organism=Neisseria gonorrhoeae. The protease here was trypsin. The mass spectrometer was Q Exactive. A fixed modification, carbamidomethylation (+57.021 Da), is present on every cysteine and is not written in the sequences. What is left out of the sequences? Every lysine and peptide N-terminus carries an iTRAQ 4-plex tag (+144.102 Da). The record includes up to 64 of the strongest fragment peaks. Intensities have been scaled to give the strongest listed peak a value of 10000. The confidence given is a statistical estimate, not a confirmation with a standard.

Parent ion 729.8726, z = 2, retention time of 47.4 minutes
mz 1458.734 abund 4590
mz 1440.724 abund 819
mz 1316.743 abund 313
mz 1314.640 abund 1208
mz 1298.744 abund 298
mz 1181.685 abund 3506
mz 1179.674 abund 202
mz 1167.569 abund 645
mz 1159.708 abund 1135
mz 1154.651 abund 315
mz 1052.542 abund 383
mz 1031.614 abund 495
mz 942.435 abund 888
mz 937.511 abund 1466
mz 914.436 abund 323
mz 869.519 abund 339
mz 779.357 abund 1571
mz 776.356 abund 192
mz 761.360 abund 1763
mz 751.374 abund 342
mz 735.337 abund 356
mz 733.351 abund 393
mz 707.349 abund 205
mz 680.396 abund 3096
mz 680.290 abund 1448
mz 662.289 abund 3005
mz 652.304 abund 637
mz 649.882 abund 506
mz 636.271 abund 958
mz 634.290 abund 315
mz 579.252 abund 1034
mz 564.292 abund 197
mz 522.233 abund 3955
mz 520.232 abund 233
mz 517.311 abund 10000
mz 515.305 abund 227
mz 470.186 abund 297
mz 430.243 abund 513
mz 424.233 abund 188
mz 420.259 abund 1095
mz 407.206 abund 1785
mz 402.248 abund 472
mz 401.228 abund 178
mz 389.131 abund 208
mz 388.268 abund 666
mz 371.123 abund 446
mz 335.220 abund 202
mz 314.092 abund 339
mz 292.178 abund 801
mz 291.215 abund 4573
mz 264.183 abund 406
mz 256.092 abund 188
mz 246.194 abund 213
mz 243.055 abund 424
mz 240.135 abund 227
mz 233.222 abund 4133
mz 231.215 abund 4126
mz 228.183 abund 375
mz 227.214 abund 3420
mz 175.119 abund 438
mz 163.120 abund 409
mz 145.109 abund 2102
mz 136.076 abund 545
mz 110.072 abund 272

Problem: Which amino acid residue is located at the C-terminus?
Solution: K, that is, lysine.

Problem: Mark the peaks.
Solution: y1 (291.215); y2 (420.259); y3 (517.311); y7 (937.511); y8 (1052.542); y9 (1167.569); b1 (292.178); b2 (407.206); b3 (522.233); b4 (579.252); b7 (942.435); y2-H2O (402.248); b5-H2O (662.289); b6-H2O (761.360); a1 (264.183); a7 (914.436); precursor (1458.734); int. DDGT (389.131); immonium Y (136.076); tag ion (145.109)

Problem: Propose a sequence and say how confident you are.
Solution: FDDGTVYPEK - confident, 99%

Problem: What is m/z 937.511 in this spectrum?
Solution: m/z 937.511 is due to y7, that is, the last 7 residues (GTVYPEK), charge 1+.

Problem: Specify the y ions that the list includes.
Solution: y1, y2, y3, y7, y8 and y9.

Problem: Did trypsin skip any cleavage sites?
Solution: Missed sites: 0.

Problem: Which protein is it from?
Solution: Membrane fusion protein MtrC (mtrC, P43505), residues 255 to 264 (not unique: other genes encoding it, 1).